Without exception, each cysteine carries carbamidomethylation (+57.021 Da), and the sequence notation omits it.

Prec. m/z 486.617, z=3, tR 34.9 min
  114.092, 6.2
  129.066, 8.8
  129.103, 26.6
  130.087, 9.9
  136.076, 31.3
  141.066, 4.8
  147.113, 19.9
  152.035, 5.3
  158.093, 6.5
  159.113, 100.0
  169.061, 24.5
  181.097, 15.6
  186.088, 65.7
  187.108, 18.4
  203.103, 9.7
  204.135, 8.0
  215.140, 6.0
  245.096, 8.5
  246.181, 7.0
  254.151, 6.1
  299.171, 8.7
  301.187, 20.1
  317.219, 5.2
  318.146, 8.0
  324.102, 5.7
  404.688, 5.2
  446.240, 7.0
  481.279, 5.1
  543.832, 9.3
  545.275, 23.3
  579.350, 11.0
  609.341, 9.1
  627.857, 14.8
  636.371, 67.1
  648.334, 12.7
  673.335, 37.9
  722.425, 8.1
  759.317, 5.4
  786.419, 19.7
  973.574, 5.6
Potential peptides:
#1 SVNALNKKEEVVK: 0.99
Modifications: none
Formula: C63H112N18O21
Cleavages seen: 6 of 12
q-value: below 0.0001
Stretches of unproven order: S1-V2, N6-V11
Peaks accounted for:
159.11	a2
636.37	y11++
129.10	y1-H2O
147.11	y1
187.11	b2
627.86	y11-NH3++
579.35	y10++
130.09	y1-NH3
543.83	y9++
246.18	y2
973.57	y8
Another precursor seems to contribute: GQIGAPM(ox)PGK (2+), giving b2 186.09, y2 204.14, b3 299.17, y3 301.19, y5 545.28, y7 673.34, y8 786.42

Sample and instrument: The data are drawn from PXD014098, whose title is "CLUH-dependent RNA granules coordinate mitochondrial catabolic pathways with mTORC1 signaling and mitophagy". The analysed material came from Mus musculus. Sample details: material: primary hepatocytes; genotype: liver-specific Cluh knockout. Protease: trypsin. The fragmentation method was HCD, and the measurements were made on Q Exactive.